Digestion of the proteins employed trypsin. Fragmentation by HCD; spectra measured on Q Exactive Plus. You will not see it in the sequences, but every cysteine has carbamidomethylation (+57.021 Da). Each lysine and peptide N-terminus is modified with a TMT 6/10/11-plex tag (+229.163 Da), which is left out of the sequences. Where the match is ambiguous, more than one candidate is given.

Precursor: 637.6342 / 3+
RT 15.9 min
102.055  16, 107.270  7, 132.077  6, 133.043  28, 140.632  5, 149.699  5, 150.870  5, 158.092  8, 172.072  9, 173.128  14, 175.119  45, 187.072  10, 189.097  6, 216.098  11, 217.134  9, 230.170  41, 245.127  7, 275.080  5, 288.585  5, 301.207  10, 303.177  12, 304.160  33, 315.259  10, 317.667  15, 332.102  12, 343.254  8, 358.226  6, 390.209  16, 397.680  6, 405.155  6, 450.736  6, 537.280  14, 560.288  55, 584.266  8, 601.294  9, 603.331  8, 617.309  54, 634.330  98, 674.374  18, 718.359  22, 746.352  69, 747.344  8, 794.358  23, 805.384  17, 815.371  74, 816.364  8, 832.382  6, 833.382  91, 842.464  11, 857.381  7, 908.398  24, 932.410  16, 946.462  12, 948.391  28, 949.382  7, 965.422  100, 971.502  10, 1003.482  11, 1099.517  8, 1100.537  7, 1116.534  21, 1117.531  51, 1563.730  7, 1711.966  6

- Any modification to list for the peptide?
  Negative.

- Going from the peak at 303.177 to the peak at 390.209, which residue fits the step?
  With a residue mass of 87.032, serine (S) matches the gap of 87.032.

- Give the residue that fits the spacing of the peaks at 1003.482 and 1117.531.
  The gap comes to 114.049. The residue that fits is asparagine (N), residue mass 114.043.

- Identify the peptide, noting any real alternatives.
  - AGSDGESIGNCPFSQR (confidence 99%)

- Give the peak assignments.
  - 965.422: y8+
- 634.330: y5+
- 833.382: b7+
- 815.371: b7-H2O+
- 746.352: b6+
- 560.288: b4+
- 617.309: b5+
- 1117.531: b10+
- 175.119: y1+
- 230.170: whole tag
- 948.391: y8-NH3+
- 133.043: imm C(cam)
- 908.398: y7+
- 794.358: y6+
- 718.359: a6+
- 805.384: a7+
- 390.209: y3+
- 102.055: imm E
- 317.667: y5++
- 537.280: y4+
- 332.102: internal GNC
- 946.462: b8+
- 303.177: y2+
- 1003.482: b9+
- 216.098: internal SQ
- 301.207: b1+
- 187.072: internal GE
- 172.072: internal GN
- 217.134: internal PF-CO
- 1099.517: b10-H2O+
- 158.092: y1-NH3+
- 245.127: internal PF
- 405.155: internal CPF
- 358.226: b2+
- 397.680: y6++
- 275.080: internal NC

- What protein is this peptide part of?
  Chloride intracellular channel protein (CLIC6, A0A8V0YHF3), residues 452 to 467 (not unique: other genes encoding it, 1).

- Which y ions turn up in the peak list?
  y1, y2, y3, y4, y5, y6, y7 and y8.

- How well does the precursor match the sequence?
  Calculation gives m/z 637.6337, hence an error of +0.9 ppm.

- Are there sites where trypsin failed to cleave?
  Missed sites: 0.